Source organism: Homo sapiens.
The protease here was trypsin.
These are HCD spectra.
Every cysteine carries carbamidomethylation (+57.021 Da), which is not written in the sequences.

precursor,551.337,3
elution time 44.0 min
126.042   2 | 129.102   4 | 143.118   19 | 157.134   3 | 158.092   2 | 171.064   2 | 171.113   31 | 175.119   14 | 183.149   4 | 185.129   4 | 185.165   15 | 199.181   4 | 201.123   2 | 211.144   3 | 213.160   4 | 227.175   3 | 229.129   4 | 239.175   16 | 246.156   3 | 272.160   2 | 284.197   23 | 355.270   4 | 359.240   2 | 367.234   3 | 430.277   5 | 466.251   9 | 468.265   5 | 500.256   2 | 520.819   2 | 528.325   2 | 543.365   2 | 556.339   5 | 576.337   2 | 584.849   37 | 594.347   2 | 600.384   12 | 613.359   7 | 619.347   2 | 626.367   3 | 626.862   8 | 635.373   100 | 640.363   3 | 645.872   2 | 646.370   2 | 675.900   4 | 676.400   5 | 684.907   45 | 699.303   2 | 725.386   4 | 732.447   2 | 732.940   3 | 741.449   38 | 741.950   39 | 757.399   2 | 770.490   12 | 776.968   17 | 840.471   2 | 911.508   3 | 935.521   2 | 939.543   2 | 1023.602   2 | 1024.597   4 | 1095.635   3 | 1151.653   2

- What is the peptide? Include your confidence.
  VALVTGANRGIGLAIAR [0.99]

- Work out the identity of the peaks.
  635.373 → y13++
684.907 → y14++
741.950 → y15++ isotope
741.449 → y15++
584.849 → y12++
171.113 → b2
284.197 → b3
143.118 → a2
776.968 → y16++
185.165 → int(LV-CO)
175.119 → y1
770.490 → y8
600.384 → y6
626.862 → y13-NH3++
430.277 → y4
676.400 → y14-NH3++
556.339 → y11++
185.129 → int(AL)
675.900 → y14-H2O++
213.160 → int(LV)
229.129 → y2-NH3
157.134 → int(AL-CO)
626.367 → y13-H2O++
246.156 → y2
732.940 → y15-NH3++
520.819 → y10++
576.337 → y12-NH3++
201.123 → int(VT)
158.092 → y1-NH3
359.240 → y3
732.447 → y15-H2O++
939.543 → b10
543.365 → y5
1023.602 → y10-NH3

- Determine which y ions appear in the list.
  y1, y2, y3, y4, y5, y6, y8, y10, y11, y12, y13, y14, y15 and y16.

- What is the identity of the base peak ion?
  The m/z 635.373 peak is y13++, meaning the last 13 residues (TGANRGIGLAIAR), charge 2+.

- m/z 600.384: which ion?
  The annotation at m/z 600.384 is y6, which stands for the last 6 residues (GLAIAR), charge 1+.